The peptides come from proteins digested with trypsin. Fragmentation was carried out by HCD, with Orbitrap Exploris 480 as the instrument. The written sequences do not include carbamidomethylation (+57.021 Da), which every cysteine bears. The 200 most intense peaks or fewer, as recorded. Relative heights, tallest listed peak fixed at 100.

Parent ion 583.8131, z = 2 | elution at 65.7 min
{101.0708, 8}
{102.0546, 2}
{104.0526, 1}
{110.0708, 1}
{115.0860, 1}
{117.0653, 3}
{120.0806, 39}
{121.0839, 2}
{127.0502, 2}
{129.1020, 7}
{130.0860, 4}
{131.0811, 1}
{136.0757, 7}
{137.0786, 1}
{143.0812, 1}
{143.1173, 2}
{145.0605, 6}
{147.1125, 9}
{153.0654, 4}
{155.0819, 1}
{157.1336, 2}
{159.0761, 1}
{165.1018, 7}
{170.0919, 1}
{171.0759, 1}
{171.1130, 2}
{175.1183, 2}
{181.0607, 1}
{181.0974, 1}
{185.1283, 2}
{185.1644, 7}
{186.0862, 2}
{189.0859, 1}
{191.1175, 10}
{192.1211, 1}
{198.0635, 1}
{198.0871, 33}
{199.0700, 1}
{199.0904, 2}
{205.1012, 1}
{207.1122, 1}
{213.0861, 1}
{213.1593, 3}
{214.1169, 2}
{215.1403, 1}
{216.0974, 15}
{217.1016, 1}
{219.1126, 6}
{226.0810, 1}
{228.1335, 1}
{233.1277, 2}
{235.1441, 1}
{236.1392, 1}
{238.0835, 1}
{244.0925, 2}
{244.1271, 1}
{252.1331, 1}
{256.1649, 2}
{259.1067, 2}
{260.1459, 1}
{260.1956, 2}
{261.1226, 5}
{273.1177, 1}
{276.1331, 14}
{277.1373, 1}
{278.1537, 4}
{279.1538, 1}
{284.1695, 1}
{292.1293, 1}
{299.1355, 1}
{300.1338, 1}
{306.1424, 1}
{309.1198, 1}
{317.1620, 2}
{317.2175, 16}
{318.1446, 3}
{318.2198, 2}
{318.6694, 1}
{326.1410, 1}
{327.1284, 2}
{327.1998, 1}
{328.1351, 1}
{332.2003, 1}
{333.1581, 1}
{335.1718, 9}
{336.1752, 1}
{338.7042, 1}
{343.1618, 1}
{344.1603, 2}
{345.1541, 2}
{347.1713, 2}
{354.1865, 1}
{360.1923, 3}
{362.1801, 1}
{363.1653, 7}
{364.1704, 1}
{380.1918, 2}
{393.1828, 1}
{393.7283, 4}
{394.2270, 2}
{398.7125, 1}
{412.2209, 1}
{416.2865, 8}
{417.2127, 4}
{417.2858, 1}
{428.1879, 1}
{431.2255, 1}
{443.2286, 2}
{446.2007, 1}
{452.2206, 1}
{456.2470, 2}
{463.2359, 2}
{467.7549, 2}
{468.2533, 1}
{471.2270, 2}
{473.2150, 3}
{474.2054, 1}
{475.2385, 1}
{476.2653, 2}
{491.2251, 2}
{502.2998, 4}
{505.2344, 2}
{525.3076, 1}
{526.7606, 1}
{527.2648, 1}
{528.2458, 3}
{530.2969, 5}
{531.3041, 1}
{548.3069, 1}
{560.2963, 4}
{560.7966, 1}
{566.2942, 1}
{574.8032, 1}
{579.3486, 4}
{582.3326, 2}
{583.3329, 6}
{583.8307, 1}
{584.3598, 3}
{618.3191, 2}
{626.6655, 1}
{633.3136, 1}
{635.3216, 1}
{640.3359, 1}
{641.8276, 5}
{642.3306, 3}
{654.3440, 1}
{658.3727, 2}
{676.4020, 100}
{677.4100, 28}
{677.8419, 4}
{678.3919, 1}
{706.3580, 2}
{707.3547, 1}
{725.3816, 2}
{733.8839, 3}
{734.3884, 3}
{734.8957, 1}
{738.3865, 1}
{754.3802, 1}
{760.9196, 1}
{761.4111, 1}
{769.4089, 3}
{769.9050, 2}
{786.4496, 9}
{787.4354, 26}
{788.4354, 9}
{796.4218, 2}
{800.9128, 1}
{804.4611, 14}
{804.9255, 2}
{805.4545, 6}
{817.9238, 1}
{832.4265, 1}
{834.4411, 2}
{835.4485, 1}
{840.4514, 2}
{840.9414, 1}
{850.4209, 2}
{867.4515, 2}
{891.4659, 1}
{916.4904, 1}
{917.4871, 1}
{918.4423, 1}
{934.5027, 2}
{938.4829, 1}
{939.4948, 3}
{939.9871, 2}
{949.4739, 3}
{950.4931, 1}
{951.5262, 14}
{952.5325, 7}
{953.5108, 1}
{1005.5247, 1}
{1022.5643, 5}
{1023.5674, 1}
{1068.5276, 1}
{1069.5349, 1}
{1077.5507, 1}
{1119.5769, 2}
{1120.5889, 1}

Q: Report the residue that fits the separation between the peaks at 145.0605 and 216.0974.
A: The difference is 71.0369, which corresponds to alanine (A), residue mass 71.0371.

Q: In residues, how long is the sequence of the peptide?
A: 11 residues long.

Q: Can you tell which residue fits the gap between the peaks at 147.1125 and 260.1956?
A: Measured gap 113.0831 versus residue mass 113.0841: a match to leucine or isoleucine (L/I).

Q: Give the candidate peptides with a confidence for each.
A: {"GSAFQPYVGLK": 0.99}

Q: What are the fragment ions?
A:
mz,ion
101.0708,Imm-Q
117.0653,a2
120.0806,Imm-F
121.0839,Imm-F iso1
127.0502,b2-18
129.1020,y1-18
130.0860,y1-17
131.0811,int(SA-28)
136.0757,Imm-Y
137.0786,Imm-Y iso1
143.1173,int(GL-28)
145.0605,b2
147.1125,y1
159.0761,int(SA)
171.1130,int(GL)
191.1175,int(AF-28)
192.1211,int(AF-28) iso1
198.0871,b3-18
199.0904,b3-18 iso1
216.0974,b3
217.1016,b3 iso1
219.1126,int(AF)
233.1277,int(PY-28)
260.1956,y2
261.1226,int(PY)
276.1331,int(FQ)
277.1373,int(FQ) iso1
306.1424,int(SAF)
317.2175,y3
318.2198,y3 iso1
335.1718,a4
336.1752,a4 iso1
338.7042,y6(2+)
345.1541,b4-18
347.1713,int(AFQ)
360.1923,int(PYV)
363.1653,b4
364.1704,b4 iso1
416.2865,y4
417.2127,int(PYVG)
417.2858,y4 iso1
467.7549,y8-17(2+)
468.2533,y8-17(2+) iso1
473.2150,b5-18
476.2653,y8(2+)
491.2251,b5
530.2969,int(PYVGL)
531.3041,int(PYVGL) iso1
574.8032,precursor-18(2+)
579.3486,y5
676.4020,y6
677.4100,y6 iso1
787.4354,y7-17
788.4354,y7-17 iso1
804.4611,y7
934.5027,y8-17
951.5262,y8
952.5325,y8 iso1
1022.5643,y9
1023.5674,y9 iso1
Further peaks fit a co-eluting peptide: IVNEPTAAALAYGIDKANKDMK (4+), giving b2 213.1593, y2 278.1537, b3 327.1998, b4 456.2470, b6 654.3440, y6 706.3580, b7 725.3816, b8 796.4218, b9 867.4515, y8 949.4739, y10 1119.5769